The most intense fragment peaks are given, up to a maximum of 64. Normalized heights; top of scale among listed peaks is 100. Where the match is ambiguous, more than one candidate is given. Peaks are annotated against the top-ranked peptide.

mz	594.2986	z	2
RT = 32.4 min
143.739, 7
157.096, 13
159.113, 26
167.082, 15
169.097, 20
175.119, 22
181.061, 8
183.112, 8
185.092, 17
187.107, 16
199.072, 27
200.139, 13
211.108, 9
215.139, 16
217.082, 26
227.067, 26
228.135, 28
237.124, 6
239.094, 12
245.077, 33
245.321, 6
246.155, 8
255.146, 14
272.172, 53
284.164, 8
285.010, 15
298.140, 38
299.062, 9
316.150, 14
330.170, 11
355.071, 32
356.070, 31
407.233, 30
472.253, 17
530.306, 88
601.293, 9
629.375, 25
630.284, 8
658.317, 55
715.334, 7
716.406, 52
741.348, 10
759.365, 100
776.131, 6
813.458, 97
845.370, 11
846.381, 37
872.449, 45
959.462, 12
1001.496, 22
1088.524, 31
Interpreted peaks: 175.119 [y1], 272.172 [y2], 472.253 [y4], 601.293 [y5], 658.317 [y6], 759.365 [y7], 872.449 [y8], 1001.496 [y9], 1088.524 [y10], 187.107 [b2], 316.150 [b3], 255.146 [y2-NH3], 741.348 [y7-H2O], 169.097 [b2-H2O], 298.140 [b3-H2O], 159.113 [a2], 330.170 [internal SEL]
Candidate: VSELTGEAEPR
Certainty: 99%
Modifications: none
Chemical formula: C49H82N14O20
Matched intensity: 40%
Cleavages seen: 9 of 10
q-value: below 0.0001
Protein match: Nuclear transcription factor Y subunit gamma (NFYC, Q13952)
Measured neutral mass: 1186.583 Da
Residues the ladder does not order: A8-E9

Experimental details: The sample was prepared from Homo sapiens. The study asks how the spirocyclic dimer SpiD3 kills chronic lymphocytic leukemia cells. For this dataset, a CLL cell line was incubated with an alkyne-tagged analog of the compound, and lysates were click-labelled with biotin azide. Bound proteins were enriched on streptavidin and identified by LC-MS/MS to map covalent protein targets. Experimental condition: strain: OSU-CLL; material: cells; treatment: alkyne-tagged analog 19; time: 2 h; extract: click-chemistry biotin azide streptavidin pull-down, tryptic digest. Cleaved with trypsin. Instrument: Orbitrap Fusion Lumos (fragmentation by HCD).